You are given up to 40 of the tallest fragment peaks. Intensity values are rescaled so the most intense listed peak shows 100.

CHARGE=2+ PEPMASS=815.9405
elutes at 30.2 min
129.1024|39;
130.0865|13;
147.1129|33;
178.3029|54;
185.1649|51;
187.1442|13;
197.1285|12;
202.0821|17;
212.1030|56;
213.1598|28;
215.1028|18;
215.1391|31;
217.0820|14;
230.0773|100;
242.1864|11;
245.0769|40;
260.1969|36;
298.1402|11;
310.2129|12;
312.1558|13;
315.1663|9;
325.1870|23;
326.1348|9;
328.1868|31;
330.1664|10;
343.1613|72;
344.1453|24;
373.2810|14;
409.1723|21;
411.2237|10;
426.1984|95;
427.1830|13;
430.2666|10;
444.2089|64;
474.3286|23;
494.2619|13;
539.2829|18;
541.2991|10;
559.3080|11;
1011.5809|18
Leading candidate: IVDEVPNIKETM(+15.99)VK
Certainty: probable
Mods: oxidation on M12 | Chemical formula: C71H123N17O24S | Theoretical neutral mass: 1629.8648 Da | Precursor error: +1.0 ppm | Explained intensity: 22% | Cleavages seen: 4 of 13 | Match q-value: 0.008 | Observed mass: 1629.866 Da | Residues the ladder does not order: I1-V2, E4-E10, T11-V13
Peaks accounted for: 147.1129 (y1), 494.2619 (y4), 213.1598 (b2), 328.1868 (b3), 129.1024 (y1-H2O), 130.0865 (y1-NH3), 430.2666 (y4-CH4SO), 559.3080 (y5-CH4SO), 1011.5809 (y9-CH4SO), 185.1649 (a2)

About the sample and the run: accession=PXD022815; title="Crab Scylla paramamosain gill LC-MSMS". The specimen is from Scylla paramamosain. Protease used: trypsin. How were the spectra acquired? On Orbitrap Fusion Lumos, using HCD.